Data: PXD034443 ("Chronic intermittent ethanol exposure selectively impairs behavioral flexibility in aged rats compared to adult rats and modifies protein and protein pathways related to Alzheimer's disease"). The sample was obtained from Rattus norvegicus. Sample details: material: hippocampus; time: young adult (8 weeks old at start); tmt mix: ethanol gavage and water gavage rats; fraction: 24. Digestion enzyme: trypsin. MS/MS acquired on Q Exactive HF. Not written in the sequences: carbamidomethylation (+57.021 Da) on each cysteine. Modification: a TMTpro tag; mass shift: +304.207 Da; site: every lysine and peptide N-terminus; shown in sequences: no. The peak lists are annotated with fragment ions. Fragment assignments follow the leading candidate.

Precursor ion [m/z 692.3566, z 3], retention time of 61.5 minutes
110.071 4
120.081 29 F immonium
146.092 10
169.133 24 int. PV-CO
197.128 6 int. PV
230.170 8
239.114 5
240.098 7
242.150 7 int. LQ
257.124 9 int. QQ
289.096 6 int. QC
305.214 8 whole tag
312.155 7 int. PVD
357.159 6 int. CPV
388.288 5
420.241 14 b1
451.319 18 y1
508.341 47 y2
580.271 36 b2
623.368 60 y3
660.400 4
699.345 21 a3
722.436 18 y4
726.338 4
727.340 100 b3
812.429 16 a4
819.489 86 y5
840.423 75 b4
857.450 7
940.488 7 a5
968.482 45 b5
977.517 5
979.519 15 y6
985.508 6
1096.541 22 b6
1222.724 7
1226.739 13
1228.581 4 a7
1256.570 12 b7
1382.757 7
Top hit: DCFLQQCPVDGK (0.99)
Formula: C77[13C]14H145N19[15N]4O27S2; Calculated mass: 2074.0473 Da; Intensity explained: 88%